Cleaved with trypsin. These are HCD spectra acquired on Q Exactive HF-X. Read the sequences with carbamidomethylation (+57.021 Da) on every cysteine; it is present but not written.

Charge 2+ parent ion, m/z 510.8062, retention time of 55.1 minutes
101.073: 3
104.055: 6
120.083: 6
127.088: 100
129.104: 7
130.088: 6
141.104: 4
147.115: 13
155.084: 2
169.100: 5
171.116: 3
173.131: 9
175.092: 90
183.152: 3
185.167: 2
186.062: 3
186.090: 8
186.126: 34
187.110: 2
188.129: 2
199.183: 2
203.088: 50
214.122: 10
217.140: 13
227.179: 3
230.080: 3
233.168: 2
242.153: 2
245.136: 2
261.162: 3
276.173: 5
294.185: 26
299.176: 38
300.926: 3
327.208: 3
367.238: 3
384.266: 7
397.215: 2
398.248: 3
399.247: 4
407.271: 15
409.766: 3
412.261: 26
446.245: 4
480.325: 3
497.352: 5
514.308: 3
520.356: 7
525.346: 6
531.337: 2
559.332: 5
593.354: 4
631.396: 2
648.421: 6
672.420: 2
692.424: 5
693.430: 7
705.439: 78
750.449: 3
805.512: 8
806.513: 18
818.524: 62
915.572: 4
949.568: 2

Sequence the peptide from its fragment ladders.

Charge 2+ and m/z 510.8062 put the neutral mass of the precursor at 1019.598 Da.

y series from the C-terminal end, starting value H2O + H+ (19.018):
y1 147.115: +128.097 = K
y2 294.185: +147.070 = F
y3 407.271: +113.086 = L/I
y4 520.356: +113.085 = L/I
y5 648.421: +128.065 = Q
y6 705.439: +57.018 = G
y7 818.524: +113.085 = L/I
y8 949.568: +131.044 = M
The whole peptide (MH+) lies 71.04 above the last y ion, matching A

The sequence assigned to this spectrum is AMIGQLIFK, and its computed mass is 1019.584 Da. The masses do not tell L from I, so that choice is not read from the ladders.

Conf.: confident
What each peak is:
ion	m/z
imm. Q	101.07
imm. M	104.06
imm. F	120.08
y1-H2O	129.10
y1-NH3	130.09
y1	147.12
int. IG	171.12
a2	175.09
int. GQ	186.09
int. LI-CO	199.18
b2	203.09
int. MI-CO	217.14
int. LI	227.18
int. IF-CO	233.17
int. QL	242.15
int. MI	245.14
int. IF	261.16
y2-H2O	276.17
y2	294.19
int. IGQ	299.18
y3	407.27
y7^2	409.77
int. IGQL	412.26
y4	520.36
y5-NH3	631.40
y5	648.42
y6	705.44
y7	818.52
y8	949.57